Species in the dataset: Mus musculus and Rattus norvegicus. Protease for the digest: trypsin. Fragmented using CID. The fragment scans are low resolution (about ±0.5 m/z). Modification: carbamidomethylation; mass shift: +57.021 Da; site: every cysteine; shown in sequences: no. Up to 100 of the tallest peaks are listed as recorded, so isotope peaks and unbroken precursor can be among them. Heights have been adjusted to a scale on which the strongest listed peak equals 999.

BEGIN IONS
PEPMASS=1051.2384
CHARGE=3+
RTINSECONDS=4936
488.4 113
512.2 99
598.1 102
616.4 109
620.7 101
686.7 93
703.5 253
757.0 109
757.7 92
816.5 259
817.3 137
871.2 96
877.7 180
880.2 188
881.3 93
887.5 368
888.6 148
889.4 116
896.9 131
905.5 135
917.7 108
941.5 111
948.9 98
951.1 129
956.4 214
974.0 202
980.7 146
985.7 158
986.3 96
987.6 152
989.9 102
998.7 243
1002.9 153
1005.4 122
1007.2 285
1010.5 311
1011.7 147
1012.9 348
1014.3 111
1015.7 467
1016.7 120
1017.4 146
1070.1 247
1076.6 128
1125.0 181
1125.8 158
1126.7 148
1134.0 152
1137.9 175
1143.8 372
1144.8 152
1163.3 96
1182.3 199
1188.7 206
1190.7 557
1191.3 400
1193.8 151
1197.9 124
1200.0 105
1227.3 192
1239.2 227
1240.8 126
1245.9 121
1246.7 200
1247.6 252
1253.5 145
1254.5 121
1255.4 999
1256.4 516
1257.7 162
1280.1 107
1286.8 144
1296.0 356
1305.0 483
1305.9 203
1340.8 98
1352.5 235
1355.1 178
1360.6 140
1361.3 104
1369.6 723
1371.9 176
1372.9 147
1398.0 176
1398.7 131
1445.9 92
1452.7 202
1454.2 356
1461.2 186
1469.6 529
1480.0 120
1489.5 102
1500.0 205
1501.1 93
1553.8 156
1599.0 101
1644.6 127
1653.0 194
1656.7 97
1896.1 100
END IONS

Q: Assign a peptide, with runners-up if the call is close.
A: ITSLEVENQNLRGVVQDLQQAISKLEAR
Match confidence: 99%

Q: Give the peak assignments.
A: 488.4 y4, 616.4 y5 +K, 703.5 y6 +S, 816.5 y7 +I, 887.5 y8 +A, 1015.7 y9 +Q, 1143.8 y10 +Q, 1371.9 y12 +DL, 1500.0 y13 +Q, 1599.0 y14 +V, 956.4 y17(2+) +RGV, 1012.9 y18(2+) +L, 1134.0 y20(2+) +QN, 1190.7 y21(2+) +N, 1255.4 y22(2+) +E, 1305.0 y23(2+) +V, 1369.6 y24(2+) +E, 1469.6 y26(2+) +SL, 1553.8 b14, 1653.0 b15 +V, 1896.1 b17 +QD, 948.9 b17(2+), 1005.4 b18(2+) +L, 1454.2 b26(2+), 1489.5 b27(2+) +A, 817.3 y7 isotope, 888.6 y8 isotope, 1016.7 y9 isotope, 1144.8 y10 isotope, 1372.9 y12 isotope, 1501.1 y13 isotope

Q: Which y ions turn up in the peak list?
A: y4, y5, y6, y7, y8, y9, y10, y12, y13, y14, y17, y18, y20, y21, y22, y23, y24 and y26.